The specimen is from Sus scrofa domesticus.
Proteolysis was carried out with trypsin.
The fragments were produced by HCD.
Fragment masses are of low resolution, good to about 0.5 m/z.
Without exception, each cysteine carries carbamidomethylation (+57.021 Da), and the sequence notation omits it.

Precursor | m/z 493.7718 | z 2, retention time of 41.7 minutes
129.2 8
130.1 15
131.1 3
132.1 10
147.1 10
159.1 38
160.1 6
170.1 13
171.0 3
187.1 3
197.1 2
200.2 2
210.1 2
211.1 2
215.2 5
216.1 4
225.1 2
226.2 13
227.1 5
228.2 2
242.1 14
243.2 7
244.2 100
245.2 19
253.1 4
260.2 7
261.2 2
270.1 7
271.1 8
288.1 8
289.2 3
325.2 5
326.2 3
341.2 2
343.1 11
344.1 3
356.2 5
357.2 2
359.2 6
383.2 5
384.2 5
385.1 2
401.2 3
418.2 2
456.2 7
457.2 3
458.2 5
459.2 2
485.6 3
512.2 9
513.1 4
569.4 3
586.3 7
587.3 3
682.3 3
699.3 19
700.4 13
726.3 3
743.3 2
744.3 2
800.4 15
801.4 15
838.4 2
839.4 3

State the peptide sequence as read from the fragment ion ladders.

The neutral mass of the precursor (m/z 493.7718, 2+) is 985.529 Da.

y-ion series, C-terminus onward, starting at 19.018 (water plus a proton):
y1 147.1: +128.1 = K/Q
y2 244.2: +97.1 = P
y3 359.2: +115.0 = D
y4 458.2: +99.0 = V
y5 586.3: +128.1 = K/Q
y6 699.3: +113.0 = L/I
y7 800.4: +101.1 = T
MH+ minus the last y ion: 186.1 = W

b ladder, read from the N-terminal end, beginning with a proton (1.007):
b2 288.1: +287.1 = possibly M + R, or T + W (order not shown)
b3 401.2: +113.1 = L/I
b? 743.3: +342.1 = possibly R + W (order not shown)
From the last b ion to the whole peptide (MH+ - H2O): 225.2 = possibly K/Q + P (order not shown)

Matched peptide: WTLQVDPK. Calculated mass: 985.523 Da. The masses do not tell L from I or K from Q, so that choice is not read from the ladders.

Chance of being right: 99%
Fragment annotation: {"147.1": "y1", "244.2": "y2", "359.2": "y3", "458.2": "y4", "586.3": "y5", "699.3": "y6", "800.4": "y7", "288.1": "b2", "401.2": "b3", "743.3": "b6", "129.2": "y1-H2O", "130.1": "y1-NH3", "226.2": "y2-H2O", "569.4": "y5-NH3", "270.1": "b2-H2O", "271.1": "b2-NH3", "383.2": "b3-H2O", "512.2": "b4-NH3", "726.3": "b6-NH3", "260.2": "a2", "459.2": "y4 13C", "513.1": "b4-NH3 13C", "587.3": "y5 13C"}